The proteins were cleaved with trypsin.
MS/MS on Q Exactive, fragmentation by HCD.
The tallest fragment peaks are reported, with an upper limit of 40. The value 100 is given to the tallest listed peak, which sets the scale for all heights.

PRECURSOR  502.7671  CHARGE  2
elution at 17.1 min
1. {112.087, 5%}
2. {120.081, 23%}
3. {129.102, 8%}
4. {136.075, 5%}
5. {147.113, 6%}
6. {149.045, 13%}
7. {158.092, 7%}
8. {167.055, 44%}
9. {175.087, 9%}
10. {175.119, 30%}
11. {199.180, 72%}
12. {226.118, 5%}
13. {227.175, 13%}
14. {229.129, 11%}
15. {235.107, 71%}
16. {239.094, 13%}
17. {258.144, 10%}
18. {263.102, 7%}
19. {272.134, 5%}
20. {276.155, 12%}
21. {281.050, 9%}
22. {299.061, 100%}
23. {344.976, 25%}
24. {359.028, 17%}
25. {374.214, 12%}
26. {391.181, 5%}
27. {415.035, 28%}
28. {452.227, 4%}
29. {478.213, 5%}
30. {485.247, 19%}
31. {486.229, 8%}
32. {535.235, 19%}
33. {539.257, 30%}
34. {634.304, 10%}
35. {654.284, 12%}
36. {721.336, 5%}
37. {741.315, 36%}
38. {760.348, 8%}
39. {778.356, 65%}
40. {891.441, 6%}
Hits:
  LIGSVGSDEK, secure
Modifications: none | Molecular formula: C42H73N11O17 | Calculated mass: 1003.5186 Da | Error: +1.1 ppm | Intensity explained: 31% | Cleavages seen: 9 of 9 | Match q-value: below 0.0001
Explained peaks: 147.113 is y1+, 276.155 is y2+, 391.181 is y3+, 478.213 is y4+, 535.235 is y5+, 634.304 is y6+, 721.336 is y7+, 778.356 is y8+, 891.441 is y9+, 227.175 is b2+, 129.102 is y1-H2O+, 258.144 is y2-H2O+, 760.348 is y8-H2O+, 199.180 is a2+